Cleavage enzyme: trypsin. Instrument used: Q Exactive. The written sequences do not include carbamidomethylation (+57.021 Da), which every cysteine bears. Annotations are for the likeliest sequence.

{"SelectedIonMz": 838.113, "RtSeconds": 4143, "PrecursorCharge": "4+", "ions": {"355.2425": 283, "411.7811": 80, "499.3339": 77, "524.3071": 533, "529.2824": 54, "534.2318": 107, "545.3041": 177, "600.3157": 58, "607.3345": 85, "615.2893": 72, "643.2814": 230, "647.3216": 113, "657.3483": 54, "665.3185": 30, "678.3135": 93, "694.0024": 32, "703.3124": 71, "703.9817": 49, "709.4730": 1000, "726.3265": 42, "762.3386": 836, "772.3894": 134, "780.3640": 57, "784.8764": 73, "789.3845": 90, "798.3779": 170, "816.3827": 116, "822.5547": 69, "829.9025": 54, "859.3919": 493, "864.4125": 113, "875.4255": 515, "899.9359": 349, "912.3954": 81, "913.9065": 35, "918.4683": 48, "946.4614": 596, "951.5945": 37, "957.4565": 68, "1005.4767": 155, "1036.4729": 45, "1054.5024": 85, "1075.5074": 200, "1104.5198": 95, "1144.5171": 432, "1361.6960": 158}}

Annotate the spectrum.
y6++ (355.2425); y7++ (411.7811); y4 (499.3339); b4 (534.2318); b5 (647.3216); y11++ (657.3483); b12-H3PO4++ (678.3135); y18+++ (703.3124); y6 (709.4730); b6 (762.3386); y13++ (772.3894); y7 (822.5547); y14++ (829.9025); y15-H3PO4++ (864.4125); b7 (875.4255); y16-H3PO4++ (899.9359); a8 (918.4683); b8 (946.4614); y8 (951.5945); y18-H3PO4++ (1005.4767); b9 (1075.5074); b10-H3PO4 (1144.5171)

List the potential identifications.
RDDFLDLAES[Phospho]PNAS[Phospho]DTECSDEIPLKVPR [95%]

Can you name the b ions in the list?
b4, b5, b6, b7, b8 and b9.

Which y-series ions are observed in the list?
y4, y6, y7, y8, y11, y13, y14 and y18.

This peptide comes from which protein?
GRAM domain-containing protein 4 (GRAMD4, Q6IC98), residues 15 to 42.